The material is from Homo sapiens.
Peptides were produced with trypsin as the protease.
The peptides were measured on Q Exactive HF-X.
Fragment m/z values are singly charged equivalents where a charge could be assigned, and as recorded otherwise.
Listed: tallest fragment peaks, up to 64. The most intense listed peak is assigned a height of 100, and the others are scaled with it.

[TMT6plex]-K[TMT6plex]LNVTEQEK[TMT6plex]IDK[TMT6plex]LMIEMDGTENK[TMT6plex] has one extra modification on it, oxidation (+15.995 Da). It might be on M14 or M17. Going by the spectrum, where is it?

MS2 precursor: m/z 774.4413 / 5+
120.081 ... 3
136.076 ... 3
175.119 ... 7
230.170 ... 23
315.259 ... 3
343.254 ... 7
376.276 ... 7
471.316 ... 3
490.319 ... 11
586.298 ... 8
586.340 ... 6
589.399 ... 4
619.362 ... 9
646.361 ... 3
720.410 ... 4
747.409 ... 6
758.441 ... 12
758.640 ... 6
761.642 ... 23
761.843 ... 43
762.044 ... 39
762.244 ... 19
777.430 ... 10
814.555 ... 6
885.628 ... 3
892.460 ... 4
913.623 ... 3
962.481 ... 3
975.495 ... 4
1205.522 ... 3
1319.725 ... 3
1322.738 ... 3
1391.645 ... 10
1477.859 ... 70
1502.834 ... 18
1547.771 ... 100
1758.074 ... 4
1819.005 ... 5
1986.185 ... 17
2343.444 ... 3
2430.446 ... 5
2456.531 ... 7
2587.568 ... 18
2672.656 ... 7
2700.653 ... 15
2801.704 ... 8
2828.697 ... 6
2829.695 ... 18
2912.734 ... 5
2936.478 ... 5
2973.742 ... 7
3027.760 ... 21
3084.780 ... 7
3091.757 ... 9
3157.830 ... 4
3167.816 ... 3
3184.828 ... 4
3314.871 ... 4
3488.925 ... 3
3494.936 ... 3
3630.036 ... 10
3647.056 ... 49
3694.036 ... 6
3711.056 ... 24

The ions b14 at 2587.568, b15 at 2700.653 and b16 at 2829.695 fit M17 and not M14. Site = M17; peptide = [TMT6plex]-K[TMT6plex]LNVTEQEK[TMT6plex]IDK[TMT6plex]LMIEM[Oxidation]DGTENK[TMT6plex].

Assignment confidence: probable, 95%
Ions assigned: 230.170 (intact tag) | 376.276 (y1) | 490.319 (y2) | 619.362 (y3) | 720.410 (y4) | 761.642 (p-CH4SO(5+)) | 761.843 (p-CH4SO(5+) iso1) | 762.044 (p-CH4SO(5+) iso2) | 762.244 (p-CH4SO(5+) iso3) | 777.430 (y5) | 814.555 (b3) | 885.628 (a4) | 892.460 (y6) | 913.623 (b4) | 975.495 (y7-CH4SO) | 1758.074 (b9) | 1819.005 (y12-CH4SO) | 1986.185 (b11) | 2343.444 (b12) | 2456.531 (b13) | 2587.568 (b14) | 2672.656 (a15) | 2700.653 (b15) | 2801.704 (a16) | 2829.695 (b16) | 2912.734 (b17-CH4SO) | 3027.760 (b18-CH4SO) | 3084.780 (b19-CH4SO) | 3091.757 (b18) | 3314.871 (b21-CH4SO)